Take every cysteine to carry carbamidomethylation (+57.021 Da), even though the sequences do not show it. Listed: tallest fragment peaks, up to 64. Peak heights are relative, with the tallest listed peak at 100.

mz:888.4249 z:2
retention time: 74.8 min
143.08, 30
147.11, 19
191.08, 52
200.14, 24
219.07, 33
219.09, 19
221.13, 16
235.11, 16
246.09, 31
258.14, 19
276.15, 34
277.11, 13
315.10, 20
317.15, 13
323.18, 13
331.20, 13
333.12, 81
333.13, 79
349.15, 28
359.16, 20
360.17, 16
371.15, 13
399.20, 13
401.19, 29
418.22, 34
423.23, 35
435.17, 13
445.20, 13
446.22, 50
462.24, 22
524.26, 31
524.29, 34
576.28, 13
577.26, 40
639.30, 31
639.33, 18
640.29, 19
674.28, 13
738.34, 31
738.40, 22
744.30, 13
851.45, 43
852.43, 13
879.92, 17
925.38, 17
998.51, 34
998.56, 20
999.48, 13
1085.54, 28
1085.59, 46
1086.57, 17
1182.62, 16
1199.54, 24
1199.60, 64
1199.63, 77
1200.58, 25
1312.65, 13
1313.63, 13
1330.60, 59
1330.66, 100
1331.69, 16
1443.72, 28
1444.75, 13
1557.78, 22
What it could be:
#1 SMNIMNSFLVDTFEK (very strong)
Chemical formula: C78H122N18O25S2 | Error: +4.6 ppm | Bond coverage: 11 of 14 | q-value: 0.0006 | Stretches of unproven order: S1-M2, L9-V10, D11-T12
Peaks accounted for:
  147.11 y1 +K
  276.15 y2 +E
  423.23 y3 +F
  639.30 y5 +DT
  851.45 y7 +LV
  998.51 y8 +F
  1085.54 y9 +S
  1199.60 y10 +N
  1330.66 y11 +M
  1443.72 y12 +I
  1557.78 y13 +N
  446.22 b4
  925.38 b8
  258.14 y2-18
  1312.65 y11-18
  1313.63 y11-17
  191.08 a2
  879.92 p-17^2

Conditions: The protease here was trypsin.